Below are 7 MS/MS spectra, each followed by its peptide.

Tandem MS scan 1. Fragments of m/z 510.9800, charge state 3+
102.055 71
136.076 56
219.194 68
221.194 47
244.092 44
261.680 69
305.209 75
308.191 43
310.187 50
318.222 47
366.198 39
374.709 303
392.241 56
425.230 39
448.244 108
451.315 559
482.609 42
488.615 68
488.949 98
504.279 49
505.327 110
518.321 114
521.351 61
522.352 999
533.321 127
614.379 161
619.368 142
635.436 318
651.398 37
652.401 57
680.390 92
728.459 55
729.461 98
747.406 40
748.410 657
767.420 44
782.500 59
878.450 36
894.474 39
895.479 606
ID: [iTRAQ8plex]-SINEFIAK[iTRAQ8plex] isolated at M+1 [99%]
Mods: an iTRAQ 8-plex tag on the N-terminus and an iTRAQ 8-plex tag on K8
Formula: C56[13C]14H116N16[15N]2O19
Cleavages seen: 7 of 7
Protein: Peptidase M50 domain-containing protein (PTTT1_LOCUS22573, A0A8J9S6T3)
Residues: 74-81
Marked peaks:
imm(E) 102.055
NE internal 244.092
y(2)^2 261.680
intact tag 305.209
y(3)^2 318.222
b(1) 392.241
y(1) 451.315
b(2) 505.327
y(2) 522.352
b(3) 619.368
y(3) 635.436
b(4) 748.410
y(4) 782.500
b(5)-NH3 878.450
b(5) 895.479

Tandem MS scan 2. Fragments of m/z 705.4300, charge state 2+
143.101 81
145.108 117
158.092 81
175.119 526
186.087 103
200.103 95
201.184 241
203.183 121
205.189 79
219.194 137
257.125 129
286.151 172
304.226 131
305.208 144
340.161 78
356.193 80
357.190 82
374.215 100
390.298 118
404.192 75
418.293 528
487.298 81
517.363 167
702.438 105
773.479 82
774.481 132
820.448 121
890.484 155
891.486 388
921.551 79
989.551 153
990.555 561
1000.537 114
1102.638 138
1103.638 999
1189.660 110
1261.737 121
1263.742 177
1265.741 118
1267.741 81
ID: [iTRAQ8plex]-LVANAFLAQR isolated at M+3 [99%]
Mods: an iTRAQ 8-plex tag on the N-terminus
Formula: C57[13C]7H107N18[15N]O16
Cleavages seen: 7 of 9
Protein: UDP-glucose 6-dehydrogenase (PTTT1_LOCUS43523, A0A8J9SGH1)
Residues: 191-200
Marked peaks:
y(1)-NH3 158.092
y(1) 175.119
ANA internal 257.125
y(2)-NH3 286.151
VANA internal 356.193
y(3)-NH3 357.190
y(3) 374.215
a(1) 390.298
ANAF internal 404.192
b(1) 418.293
y(4) 487.298
b(2) 517.363
b(4) 702.438
b(5) 773.479
b(5) isotope 774.481
y(8) 890.484
y(8) isotope 891.486
y(9) 989.551
y(9) isotope 990.555

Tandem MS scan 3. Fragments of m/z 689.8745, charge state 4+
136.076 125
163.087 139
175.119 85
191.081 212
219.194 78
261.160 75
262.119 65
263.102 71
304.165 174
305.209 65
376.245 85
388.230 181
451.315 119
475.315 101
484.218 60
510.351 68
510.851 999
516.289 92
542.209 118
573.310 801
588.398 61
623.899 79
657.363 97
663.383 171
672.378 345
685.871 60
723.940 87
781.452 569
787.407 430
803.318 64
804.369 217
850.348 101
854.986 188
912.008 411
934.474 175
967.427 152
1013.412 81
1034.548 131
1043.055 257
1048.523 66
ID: [iTRAQ8plex]-AVIK[iTRAQ8plex]PEEADFNFDVGQGGVR [99%]
Mods: an iTRAQ 8-plex tag on the N-terminus and an iTRAQ 8-plex tag on K4
Formula: C109[13C]14H194N32[15N]2O37
Cleavages seen: 15 of 19
Protein: Uncharacterized protein (PTTT1_LOCUS46591, A0A8J9X959)
Residues: 38-57
Marked peaks:
y(1) 175.119
FN internal 262.119
DF internal 263.102
intact tag 305.209
b(1) 376.245
y(4) 388.230
b(2) 475.315
b(4)^2 510.851
y(5) 516.289
PEEAD internal 542.209
y(6) 573.310
b(3) 588.398
b(6)^2 623.899
y(7) 672.378
b(8)^2 723.940
b(9)^2 781.452
y(8) 787.407
b(10)^2 854.986
b(11)^2 912.008
y(9) 934.474
b(13)-NH3^2 1034.548
b(13)^2 1043.055
y(10) 1048.523

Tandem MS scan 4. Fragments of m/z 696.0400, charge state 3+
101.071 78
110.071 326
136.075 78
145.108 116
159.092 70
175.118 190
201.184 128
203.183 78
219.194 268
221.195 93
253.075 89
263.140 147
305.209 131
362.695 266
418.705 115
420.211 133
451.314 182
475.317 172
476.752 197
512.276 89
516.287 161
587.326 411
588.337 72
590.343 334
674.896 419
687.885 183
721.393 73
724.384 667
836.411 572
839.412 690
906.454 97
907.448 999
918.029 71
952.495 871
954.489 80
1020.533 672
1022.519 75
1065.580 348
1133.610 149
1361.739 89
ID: [iTRAQ8plex]-GLDMDALIIDHAQVNR isolated at M+1 [99%]
Mods: an iTRAQ 8-plex tag on the N-terminus
Formula: C82[13C]7H149N26[15N]O28S
Cleavages seen: 12 of 15
Marked peaks:
imm(Q) 101.071
imm(H) 110.071
y(1) 175.118
y(6)^2 362.695
y(7)^2 420.211
b(2) 475.317
y(8)^2 476.752
y(4) 516.287
y(5) 587.326
b(3) 590.343
b(4) 721.393
y(6) 724.384
b(5) 836.411
y(7) 839.412
b(6) 907.448
y(8) 952.495
b(7) 1020.533
y(9) 1065.580
b(8) 1133.610
b(10) 1361.739

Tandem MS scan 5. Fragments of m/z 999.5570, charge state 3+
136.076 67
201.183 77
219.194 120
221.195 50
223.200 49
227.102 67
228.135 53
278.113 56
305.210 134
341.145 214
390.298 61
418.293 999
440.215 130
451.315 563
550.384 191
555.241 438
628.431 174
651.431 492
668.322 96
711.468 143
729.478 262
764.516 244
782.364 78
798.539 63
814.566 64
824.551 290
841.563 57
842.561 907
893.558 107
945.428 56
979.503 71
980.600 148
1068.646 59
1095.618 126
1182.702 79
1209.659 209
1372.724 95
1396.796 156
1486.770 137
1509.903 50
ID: [iTRAQ8plex]-LPITIPENVDINYNDSEITVK[iTRAQ8plex] isolated at M+1 [98%]
Mods: an iTRAQ 8-plex tag on the N-terminus and an iTRAQ 8-plex tag on K21
Formula: C120[13C]14H219N31[15N]2O43
Cleavages seen: 17 of 20
Protein: Large ribosomal subunit protein uL6c (rpl6, A0T0J3)
Residues: 7-27
Marked peaks:
imm(Y) 136.076
PE internal 227.102
IN internal 228.135
NY internal 278.113
intact tag 305.210
PEN internal 341.145
a(1) 390.298
b(1) 418.293
PENV internal 440.215
y(1) 451.315
y(2) 550.384
PENVD internal 555.241
b(3) 628.431
y(3) 651.431
PENVDI internal 668.322
b(4)-H2O 711.468
b(4) 729.478
y(4) 764.516
a(5) 814.566
b(5)-H2O 824.551
b(5) 842.561
y(5) 893.558
y(6) 980.600
b(7) 1068.646
y(7) 1095.618
b(8) 1182.702
y(8) 1209.659
y(9) 1372.724
b(10) 1396.796
y(10) 1486.770

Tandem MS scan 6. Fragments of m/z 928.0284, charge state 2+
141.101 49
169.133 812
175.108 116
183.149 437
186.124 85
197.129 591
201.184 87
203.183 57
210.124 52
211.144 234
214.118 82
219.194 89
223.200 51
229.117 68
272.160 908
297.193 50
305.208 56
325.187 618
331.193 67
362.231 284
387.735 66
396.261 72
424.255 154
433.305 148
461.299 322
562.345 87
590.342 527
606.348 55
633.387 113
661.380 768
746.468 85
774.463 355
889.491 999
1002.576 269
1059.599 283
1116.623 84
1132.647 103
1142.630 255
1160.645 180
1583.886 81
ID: [iTRAQ8plex]-GVEAIDLGTPINVPVG [99%]
Mods: an iTRAQ 8-plex tag on the N-terminus
Formula: C76[13C]7H139N20[15N]O26
Cleavages seen: 11 of 15
Protein: ATP synthase subunit beta, chloroplastic (atpB, A0T0D2)
Residues: 72-87
Marked peaks:
VP-CO internal 169.133
y(2) 175.108
PI-CO internal 183.149
NV-CO internal 186.124
VP internal 197.129
PI internal 211.144
NV internal 214.118
VE internal 229.117
y(3) 272.160
PIN internal 325.187
b(1) 362.231
PINV internal 424.255
a(2) 433.305
b(2) 461.299
a(3) 562.345
b(3) 590.342
a(4) 633.387
b(4) 661.380
a(5) 746.468
b(5) 774.463
b(6) 889.491
b(7) 1002.576
b(8) 1059.599
a(9) 1132.647
b(9)-H2O 1142.630
b(9) 1160.645
b(13) 1583.886

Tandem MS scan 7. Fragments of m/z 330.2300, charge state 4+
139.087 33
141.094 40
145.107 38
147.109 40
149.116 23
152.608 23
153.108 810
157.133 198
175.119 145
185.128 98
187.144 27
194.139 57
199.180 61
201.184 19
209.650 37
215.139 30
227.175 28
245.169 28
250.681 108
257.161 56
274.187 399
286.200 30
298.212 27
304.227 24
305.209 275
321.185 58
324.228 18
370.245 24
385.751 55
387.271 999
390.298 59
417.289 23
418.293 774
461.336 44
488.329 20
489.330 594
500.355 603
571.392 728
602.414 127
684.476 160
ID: [iTRAQ8plex]-IALARVLVR isolated at M+3 [99%]
Mods: an iTRAQ 8-plex tag on the N-terminus
Formula: C53[13C]7H111N18[15N]O13
Cleavages seen: 6 of 8
Protein: Uncharacterized protein (PHATRDRAFT_bd1613, B7S3T5)
Residues: 530-538
Marked peaks:
AL-CO internal 157.133
y(1) 175.119
AL internal 185.128
y(3)^2 194.139
y(2)-NH3 257.161
y(2) 274.187
y(3)-NH3 370.245
y(3) 387.271
a(1) 390.298
b(1) 418.293
a(2) 461.336
b(2) 489.330
b(3) 602.414

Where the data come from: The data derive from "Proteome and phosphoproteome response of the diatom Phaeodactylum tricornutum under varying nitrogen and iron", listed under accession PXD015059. This sample is of Phaeodactylum tricornutum origin. Proteolysis was carried out with trypsin. Instrument of acquisition: LTQ Orbitrap Velos.